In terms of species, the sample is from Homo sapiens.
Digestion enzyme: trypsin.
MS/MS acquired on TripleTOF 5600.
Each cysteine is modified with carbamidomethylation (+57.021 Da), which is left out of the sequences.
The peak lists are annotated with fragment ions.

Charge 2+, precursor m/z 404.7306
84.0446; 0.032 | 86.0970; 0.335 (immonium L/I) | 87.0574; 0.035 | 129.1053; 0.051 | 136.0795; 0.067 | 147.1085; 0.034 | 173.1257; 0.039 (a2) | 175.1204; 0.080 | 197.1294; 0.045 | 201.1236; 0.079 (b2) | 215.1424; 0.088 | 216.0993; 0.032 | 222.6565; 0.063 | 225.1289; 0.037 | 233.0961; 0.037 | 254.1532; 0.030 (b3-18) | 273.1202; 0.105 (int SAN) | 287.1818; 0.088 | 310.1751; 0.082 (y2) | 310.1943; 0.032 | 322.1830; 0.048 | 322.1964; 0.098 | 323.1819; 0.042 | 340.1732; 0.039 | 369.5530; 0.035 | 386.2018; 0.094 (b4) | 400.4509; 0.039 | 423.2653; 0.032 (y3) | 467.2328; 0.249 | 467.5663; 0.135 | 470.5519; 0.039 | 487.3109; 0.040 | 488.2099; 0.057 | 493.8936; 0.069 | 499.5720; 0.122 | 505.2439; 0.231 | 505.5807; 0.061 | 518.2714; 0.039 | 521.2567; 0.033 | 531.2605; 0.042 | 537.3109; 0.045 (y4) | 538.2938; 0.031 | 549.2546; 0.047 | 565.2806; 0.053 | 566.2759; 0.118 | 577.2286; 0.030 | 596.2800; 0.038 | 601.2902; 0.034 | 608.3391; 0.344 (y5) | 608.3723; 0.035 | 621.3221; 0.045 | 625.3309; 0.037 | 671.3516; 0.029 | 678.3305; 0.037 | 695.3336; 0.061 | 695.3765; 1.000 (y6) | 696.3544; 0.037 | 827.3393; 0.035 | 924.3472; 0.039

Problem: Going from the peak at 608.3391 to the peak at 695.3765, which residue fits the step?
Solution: Gap of 87.0374 observed, consistent with residue mass 87.0320 for serine (S).

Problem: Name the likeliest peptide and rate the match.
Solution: ISANLYK
Probability correct: 98%